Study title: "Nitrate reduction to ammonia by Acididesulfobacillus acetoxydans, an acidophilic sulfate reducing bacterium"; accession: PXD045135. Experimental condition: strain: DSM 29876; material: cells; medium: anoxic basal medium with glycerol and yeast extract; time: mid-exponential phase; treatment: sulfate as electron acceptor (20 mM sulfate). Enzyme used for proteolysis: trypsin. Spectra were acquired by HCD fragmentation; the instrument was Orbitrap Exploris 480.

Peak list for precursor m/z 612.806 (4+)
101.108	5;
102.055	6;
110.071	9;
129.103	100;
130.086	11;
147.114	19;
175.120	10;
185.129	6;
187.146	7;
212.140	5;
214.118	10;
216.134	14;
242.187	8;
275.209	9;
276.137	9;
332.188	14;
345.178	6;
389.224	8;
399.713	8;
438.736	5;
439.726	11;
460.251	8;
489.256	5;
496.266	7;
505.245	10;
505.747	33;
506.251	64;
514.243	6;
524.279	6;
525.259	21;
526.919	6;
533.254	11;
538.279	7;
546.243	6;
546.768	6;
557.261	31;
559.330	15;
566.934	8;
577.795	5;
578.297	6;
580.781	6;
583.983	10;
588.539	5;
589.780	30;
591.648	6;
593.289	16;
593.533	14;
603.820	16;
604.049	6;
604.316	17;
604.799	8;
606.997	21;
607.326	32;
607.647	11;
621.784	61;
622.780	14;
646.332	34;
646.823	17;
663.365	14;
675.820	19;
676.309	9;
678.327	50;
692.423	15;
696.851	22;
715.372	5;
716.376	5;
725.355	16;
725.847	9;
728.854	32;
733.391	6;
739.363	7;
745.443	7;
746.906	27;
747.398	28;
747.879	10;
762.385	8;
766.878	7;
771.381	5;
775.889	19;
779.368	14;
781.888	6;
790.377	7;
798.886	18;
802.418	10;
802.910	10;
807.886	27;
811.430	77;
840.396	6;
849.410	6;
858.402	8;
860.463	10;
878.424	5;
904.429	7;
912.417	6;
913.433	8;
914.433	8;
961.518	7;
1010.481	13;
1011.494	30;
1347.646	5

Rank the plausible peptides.
M(ox)KIAVSSTGTTLESTM(ox)DQRFGR (0.99)

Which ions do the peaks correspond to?
621.784,y10^2
678.327,y11^2
646.332,y5-17
728.854,y12^2
557.261,y9^2
589.780,y10-64^2
807.886,y14^2
696.851,y12-64^2
525.259,y9-64^2
798.886,y14-18^2
604.316,b12^2 iso1
603.820,b12^2
559.330,b5
332.188,y5^2
663.365,y5
779.368,y13^2
175.120,y1
276.137,b2
762.385,b15^2
389.224,b3
460.251,b4
858.402,y15^2
538.279,b11-18^2
849.410,y15-18^2
733.391,b7
345.178,internal-AVSS
102.055,immonium E
101.108,immonium K
716.376,b7-17
489.256,internal-QRFG
212.140,b2-64
715.372,b7-18

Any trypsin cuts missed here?
missed=2; after K2 and R19.

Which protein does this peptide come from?
Dinitrogenase iron-molybdenum cofactor (DEACI_4120, A0A8S0Y0M5), residues 1 to 22.

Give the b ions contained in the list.
b2, b3, b4, b5, b7, b12 and b15.